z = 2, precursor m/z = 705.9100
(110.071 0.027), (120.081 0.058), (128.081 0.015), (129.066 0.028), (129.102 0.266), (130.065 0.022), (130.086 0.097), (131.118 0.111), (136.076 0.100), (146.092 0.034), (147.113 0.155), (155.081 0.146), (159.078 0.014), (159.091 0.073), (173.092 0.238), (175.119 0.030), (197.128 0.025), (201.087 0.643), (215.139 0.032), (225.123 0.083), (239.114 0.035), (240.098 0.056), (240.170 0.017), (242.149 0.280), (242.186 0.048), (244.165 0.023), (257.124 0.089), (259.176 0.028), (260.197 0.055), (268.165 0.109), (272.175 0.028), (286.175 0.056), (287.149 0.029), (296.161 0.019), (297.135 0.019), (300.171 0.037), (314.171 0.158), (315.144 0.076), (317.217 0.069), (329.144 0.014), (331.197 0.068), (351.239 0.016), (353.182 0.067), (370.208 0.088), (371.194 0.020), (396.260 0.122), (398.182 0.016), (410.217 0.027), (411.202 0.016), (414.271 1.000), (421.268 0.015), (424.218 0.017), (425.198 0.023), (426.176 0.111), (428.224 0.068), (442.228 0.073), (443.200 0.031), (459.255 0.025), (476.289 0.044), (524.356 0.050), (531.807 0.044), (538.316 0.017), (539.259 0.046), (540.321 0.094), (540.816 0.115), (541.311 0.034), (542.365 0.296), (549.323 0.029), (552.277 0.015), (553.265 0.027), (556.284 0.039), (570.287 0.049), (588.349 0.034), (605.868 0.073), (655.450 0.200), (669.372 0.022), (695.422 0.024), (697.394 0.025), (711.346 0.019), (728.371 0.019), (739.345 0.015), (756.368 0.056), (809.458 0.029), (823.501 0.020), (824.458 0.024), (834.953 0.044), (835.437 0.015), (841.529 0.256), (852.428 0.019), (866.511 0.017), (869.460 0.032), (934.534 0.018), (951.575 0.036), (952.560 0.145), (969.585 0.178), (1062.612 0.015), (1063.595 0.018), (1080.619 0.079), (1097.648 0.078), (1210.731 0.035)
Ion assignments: y1-18 = 129.10; y1-17 = 130.09; y1 = 147.11; int(PG) = 155.08; imm(W) = 159.09; a2 = 173.09; b2 = 201.09; int(LQ) = 242.15; y2-18 = 242.19; int(QQ) = 257.12; y2 = 260.20; int(PGL) = 268.17; int(WL-28) = 272.18; a3 = 286.18; int(QW-28) = 287.15; b3-18 = 296.16; int(WL) = 300.17; b3 = 314.17; int(QW) = 315.14; y3 = 317.22; int(ELQ-18) = 353.18; int(LQQ) = 370.21; int(ELQ) = 371.19; y4-18 = 396.26; y4 = 414.27; y7(2+) = 421.27; b4-18 = 424.22; b4-17 = 425.20; b4 = 442.23; int(QQW) = 443.20; y9-17(2+) = 540.82; y5 = 542.37; y9(2+) = 549.32; b5-18 = 552.28; b5-17 = 553.27; int(LQQW) = 556.28; b5 = 570.29; y10(2+) = 605.87; y6 = 655.45; prec-17(2+) = 697.39; a6 = 728.37; b6-17 = 739.35; b6 = 756.37; y7 = 841.53; b7-17 = 852.43; y8-17 = 952.56; y8 = 969.59; y9-17 = 1080.62; y9 = 1097.65; y10 = 1210.73
Candidate: AELQQWLKPGLK - very strong
Modifications: none
Elemental formula: C66H107N17O17
Mass error: +1.7 ppm
Explained intensity: 76%
Taxon: Homo sapiens
Neutral mass: 1409.805 Da
Residues whose order the peaks leave open: A1-E2

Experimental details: The analysed material came from Homo sapiens. Experimental condition: material: urine; clinical group: healthy; extract: protein fraction (ultrafiltration retentate, digested); fraction: fraction 6; method: LC-MS/MS, Q Exactive. Fragmentation | HCD.